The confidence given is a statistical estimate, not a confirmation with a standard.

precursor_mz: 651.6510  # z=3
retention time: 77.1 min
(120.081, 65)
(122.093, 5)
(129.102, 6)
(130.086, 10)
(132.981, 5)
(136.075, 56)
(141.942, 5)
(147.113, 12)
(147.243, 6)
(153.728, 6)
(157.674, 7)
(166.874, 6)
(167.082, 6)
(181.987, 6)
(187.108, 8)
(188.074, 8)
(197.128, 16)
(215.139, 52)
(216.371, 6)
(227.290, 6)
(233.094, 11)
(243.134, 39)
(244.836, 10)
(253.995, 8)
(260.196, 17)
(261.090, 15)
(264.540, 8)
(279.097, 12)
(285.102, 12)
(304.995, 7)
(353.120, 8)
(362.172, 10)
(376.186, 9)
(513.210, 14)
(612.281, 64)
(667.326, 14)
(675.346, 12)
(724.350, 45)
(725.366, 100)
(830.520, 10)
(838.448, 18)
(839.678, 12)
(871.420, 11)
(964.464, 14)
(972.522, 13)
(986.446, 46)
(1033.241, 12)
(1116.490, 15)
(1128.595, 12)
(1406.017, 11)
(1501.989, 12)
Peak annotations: 147.113 is y1 | 260.196 is y2 | 667.326 is y5 | 724.350 is y6 | 871.420 is y7 | 986.446 is y8 | 285.102 is b2 | 513.210 is b4 | 612.281 is b5 | 725.366 is b6 | 838.448 is b7 | 129.102 is y1-H2O | 130.086 is y1-NH3 | 215.139 is int(IE-CO) | 243.134 is int(IE) | 120.081 is immonium F | 136.075 is immonium Y
Candidate peptides:
  HM[+15.9949]VEVLIEDFGYEDLK: secure
Modifications: oxidation on M2; Elemental formula: C88H133N19O29S; Theoretical neutral mass: 1951.9237 Da; Error: +3.8 ppm; Bonds covered: 11 of 15; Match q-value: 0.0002; Species: Candidatus Thiodictyon; Neutral mass: 1951.931 Da; Stretches of unproven order: H1-M2, V3-E4, Y12-D14

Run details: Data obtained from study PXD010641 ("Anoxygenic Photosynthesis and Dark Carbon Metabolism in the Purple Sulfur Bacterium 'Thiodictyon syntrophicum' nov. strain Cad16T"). The biological source of the sample is Candidatus Thiodictyon syntrophicum str. Cad16. Cell pellets lysed in sodium deoxycholate, sonicated, digested with iST kit; nanoLC C18 column, Q Exactive DDA, label-free quantification with MaxQuant. Experimental condition: strain: Cad16T; genome: GCA_002813775.1; material: cells from in situ dialysis bag culture; medium: autotrophic Pfennig's medium II; setting: Lake Cadagno chemocline, in situ. Proteolytic enzyme: trypsin. Acquisition: HCD on Q Exactive.